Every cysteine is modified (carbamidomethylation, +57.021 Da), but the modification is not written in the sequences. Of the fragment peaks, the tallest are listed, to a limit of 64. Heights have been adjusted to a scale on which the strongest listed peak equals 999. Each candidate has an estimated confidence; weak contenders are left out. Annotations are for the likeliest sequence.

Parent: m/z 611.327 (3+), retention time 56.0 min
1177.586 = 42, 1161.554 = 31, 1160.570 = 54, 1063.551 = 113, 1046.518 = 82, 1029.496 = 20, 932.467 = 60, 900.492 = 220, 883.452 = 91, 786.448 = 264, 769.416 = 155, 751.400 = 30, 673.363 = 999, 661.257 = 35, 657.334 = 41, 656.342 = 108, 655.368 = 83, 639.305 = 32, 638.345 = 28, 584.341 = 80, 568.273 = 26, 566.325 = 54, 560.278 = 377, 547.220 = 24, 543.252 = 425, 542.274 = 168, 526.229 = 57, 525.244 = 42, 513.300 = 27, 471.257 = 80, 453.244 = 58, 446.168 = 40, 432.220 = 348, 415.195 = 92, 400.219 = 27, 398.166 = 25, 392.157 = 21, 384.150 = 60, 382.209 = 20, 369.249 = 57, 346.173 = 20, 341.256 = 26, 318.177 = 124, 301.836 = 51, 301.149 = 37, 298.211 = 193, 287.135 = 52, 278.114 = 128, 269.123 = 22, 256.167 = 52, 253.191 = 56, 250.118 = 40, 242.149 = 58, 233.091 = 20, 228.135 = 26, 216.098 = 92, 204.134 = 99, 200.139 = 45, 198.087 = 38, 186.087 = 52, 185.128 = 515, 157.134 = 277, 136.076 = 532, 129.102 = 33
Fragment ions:
mz,ion
673.363,y(6)
136.076,imm(Y)
185.128,b(2)
543.252,y(5)-NH3
560.278,y(5)
432.220,y(4)
157.134,a(2)
786.448,y(7)
900.492,y(8)
298.211,b(3)
769.416,b(9)
278.114,int(NY)
318.177,y(3)
1063.551,y(9)
656.342,y(6)-NH3
204.134,y(2)
415.195,y(4)-NH3
216.098,int(ASG)
883.452,y(8)-NH3
655.368,b(8)
1046.518,b(11)
584.341,b(7)
932.467,b(10)
242.149,int(LQ)
369.249,b(4)
1160.570,y(10)-NH3
566.325,b(7)-H2O
287.135,int(ASGA)
256.167,int(ALA)
186.087,int(AN)
200.139,int(NI-CO)
1177.586,y(10)
250.118,int(NY-CO)
198.087,int(ASG-H2O)
301.149,y(3)-NH3
129.102,y(1)-H2O
751.400,b(9)-H2O
513.300,b(6)
341.256,a(4)
228.135,int(NI)
392.157,int(NYN)
1029.496,b(11)-NH3
Putative IDs:
#1 LALASGAANYNILQNNGK, 99%
Formula: C79H130N24O26; Share of listed intensity explained: 87%; Cleavages seen: 14 of 17; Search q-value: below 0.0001; From protein: Adenosine 5'-monophosphoramidase HNT1 (SMACR_05912, A0A8S9A0D2)

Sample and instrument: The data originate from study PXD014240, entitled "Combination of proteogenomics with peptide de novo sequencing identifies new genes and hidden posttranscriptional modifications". Material from Sordaria macrospora was analysed. Sample details: strain: R19027 (wild type); genotype: wild type; genome: PRJNA391581; material: mycelium; time: 7 days; medium: BMM liquid medium; method: trypsin digestion, pH 8. The sample was digested using trypsin.